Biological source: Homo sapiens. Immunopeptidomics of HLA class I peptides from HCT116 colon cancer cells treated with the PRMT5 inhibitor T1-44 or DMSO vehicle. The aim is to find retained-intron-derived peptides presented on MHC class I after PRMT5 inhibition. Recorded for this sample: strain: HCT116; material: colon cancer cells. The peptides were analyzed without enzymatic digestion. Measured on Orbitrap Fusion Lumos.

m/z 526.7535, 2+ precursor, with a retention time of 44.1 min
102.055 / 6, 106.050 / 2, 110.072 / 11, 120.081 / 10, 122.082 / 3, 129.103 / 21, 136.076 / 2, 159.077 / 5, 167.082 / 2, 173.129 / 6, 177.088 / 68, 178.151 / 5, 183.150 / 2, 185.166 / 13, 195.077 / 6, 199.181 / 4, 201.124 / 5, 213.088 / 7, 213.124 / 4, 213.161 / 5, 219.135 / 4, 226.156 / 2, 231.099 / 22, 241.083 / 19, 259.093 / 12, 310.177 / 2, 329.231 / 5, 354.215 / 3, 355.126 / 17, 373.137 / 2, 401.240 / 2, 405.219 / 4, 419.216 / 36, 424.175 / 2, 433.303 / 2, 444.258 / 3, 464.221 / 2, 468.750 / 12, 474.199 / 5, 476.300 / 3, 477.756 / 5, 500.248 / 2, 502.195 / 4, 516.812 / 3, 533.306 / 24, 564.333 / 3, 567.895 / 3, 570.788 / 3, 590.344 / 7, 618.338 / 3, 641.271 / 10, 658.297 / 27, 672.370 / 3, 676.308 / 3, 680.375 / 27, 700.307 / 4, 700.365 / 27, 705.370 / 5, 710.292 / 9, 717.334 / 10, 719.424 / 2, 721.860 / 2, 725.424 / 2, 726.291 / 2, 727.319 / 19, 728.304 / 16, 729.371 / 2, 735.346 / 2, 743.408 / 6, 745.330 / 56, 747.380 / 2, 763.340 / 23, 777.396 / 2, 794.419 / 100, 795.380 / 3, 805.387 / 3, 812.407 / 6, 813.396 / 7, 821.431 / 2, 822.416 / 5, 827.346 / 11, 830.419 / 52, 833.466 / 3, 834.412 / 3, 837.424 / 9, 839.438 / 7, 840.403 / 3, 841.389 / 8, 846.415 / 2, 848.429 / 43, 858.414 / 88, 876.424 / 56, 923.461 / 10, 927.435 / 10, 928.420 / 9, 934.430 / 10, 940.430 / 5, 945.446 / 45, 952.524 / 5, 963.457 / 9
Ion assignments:
- y2, 177.088
- y5, 533.306
- y6, 680.375
- y7, 794.419
- y8, 923.461
- b2, 259.093
- b3, 373.137
- b5, 676.308
- b6, 763.340
- b7, 876.424
- b8, 963.457
- y2-H2O, 159.077
- y7-NH3, 777.396
- b2-H2O, 241.083
- b3-H2O, 355.126
- b4-H2O, 502.195
- b5-H2O, 658.297
- b6-H2O, 745.330
- b7-H2O, 858.414
- b8-H2O, 945.446
- a1, 102.055
- a2, 231.099
- a6, 735.346
- a7, 848.429
- SI-CO internal, 173.129
- SI internal, 201.124
- RSIS internal, 444.258
- imm. F, 120.081
Candidates, best first:
1. EENFRSISA, probability 0.99
Calculated monoisotopic mass: 1051.4934 Da
Explained intensity: 59%
Backbone bonds with an ion: 8 of 8
From protein: Tetratricopeptide repeat protein 39A (TTC39A, Q5SRH9)
Protein positions: 525-533
Taxon: Homo sapiens
Neutral mass: 1051.492 Da
Stretches of unproven order: none